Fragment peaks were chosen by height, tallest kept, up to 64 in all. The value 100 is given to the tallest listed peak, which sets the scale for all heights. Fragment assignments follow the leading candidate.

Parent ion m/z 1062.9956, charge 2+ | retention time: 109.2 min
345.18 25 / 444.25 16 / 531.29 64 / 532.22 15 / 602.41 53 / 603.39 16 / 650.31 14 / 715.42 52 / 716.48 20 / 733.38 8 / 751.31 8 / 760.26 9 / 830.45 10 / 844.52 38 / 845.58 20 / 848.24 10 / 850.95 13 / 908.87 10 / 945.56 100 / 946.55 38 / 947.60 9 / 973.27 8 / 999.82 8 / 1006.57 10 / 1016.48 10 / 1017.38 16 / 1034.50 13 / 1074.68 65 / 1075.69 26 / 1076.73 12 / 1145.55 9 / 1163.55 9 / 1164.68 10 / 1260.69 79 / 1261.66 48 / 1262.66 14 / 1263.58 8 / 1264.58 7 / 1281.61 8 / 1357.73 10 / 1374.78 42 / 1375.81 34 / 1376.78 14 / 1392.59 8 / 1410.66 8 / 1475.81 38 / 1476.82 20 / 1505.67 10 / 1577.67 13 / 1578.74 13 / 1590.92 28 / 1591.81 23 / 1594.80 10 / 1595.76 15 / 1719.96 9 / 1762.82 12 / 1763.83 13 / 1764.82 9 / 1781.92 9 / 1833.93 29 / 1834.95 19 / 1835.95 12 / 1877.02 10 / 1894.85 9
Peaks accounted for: {"345.18": "y3+ +LGR", "444.25": "y4+ +V", "531.29": "y5+ +S", "602.41": "y6+ +A", "715.42": "y7+ +L", "844.52": "y8+ +E", "945.56": "y9+ +T", "1074.68": "y10+ +E", "1260.69": "y11+ +W", "1374.78": "y12+ +N", "1475.81": "y13+ +T", "1590.92": "y14+ +D", "1833.93": "y16+ +N[Deamidated]Q", "650.31": "b5+", "751.31": "b6+ +T", "1281.61": "b10+", "1410.66": "b11+ +E", "1594.80": "b13+ +LA", "1357.73": "y12-NH3+", "850.95": "y15-H2O++", "733.38": "b6-H2O+", "848.24": "b7-NH3+", "1034.50": "b8-NH3+", "1163.55": "b9-NH3+", "1392.59": "b11-H2O+", "1505.67": "b12-H2O+", "1577.67": "b13-NH3+", "1762.82": "b15-H2O+", "532.22": "y5+ isotope", "603.39": "y6+ isotope", "716.48": "y7+ isotope", "845.58": "y8+ isotope", "946.55": "y9+ isotope", "1075.69": "y10+ isotope", "1261.66": "y11+ isotope", "1375.81": "y12+ isotope", "1476.82": "y13+ isotope", "1578.74": "b13-NH3+ isotope", "1591.81": "y14+ isotope", "1763.83": "b15-H2O+ isotope", "1834.95": "y16+ isotope"}
Assignment: YQN[Deamidated]QDTNWETELASVLGR (prob. 55%) or YQNQ[Deamidated]DTNWETELASVLGR (prob. 30%) or YQ[Deamidated]NQDTNWETELASVLGR (prob. 5%)
Too few site-determining ions to place the modification firmly.
Protein: P110 membrane protein (p110, Q600G1); Organism: Mesomycoplasma hyopneumoniae

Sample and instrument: Organisms in this study: Mesomycoplasma hyopneumoniae 232 and Mycoplasma feriruminatoris. Sample details: strain: 232; material: cells; medium: Hayflick medium without glucose with 0.5% sodium pyruvate; time: 48 h growth. The protease used was trypsin. Setup: LTQ Orbitrap Velos, CID. MS2 resolution: low (0.5 m/z tolerance).